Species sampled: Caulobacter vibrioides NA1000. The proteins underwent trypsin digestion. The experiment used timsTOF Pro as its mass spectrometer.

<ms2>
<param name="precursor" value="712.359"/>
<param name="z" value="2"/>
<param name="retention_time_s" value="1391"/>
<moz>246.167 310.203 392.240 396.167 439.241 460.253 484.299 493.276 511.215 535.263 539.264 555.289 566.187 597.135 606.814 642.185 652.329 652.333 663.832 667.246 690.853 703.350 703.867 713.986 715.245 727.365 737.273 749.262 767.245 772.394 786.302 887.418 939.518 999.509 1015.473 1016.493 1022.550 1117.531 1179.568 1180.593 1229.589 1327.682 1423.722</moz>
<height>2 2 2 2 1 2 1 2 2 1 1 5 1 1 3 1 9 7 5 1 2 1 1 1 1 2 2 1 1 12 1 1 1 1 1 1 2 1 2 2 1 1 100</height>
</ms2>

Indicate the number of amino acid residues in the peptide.
The peptide has 13 residues.

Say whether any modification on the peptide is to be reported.
None.

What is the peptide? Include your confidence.
PPLTQDPQSVDAR (confidence 0.99)

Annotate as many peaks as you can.
460.253 [y4], 652.329 [b6], 663.832 [y12++], 703.350 [p-H2O++], 772.394 [y7], 887.418 [y8], 1015.473 [y9], 1229.589 [y11]

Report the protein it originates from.
Antitoxin SocA (socA, A0A0H3CCP8), residues 2 to 14.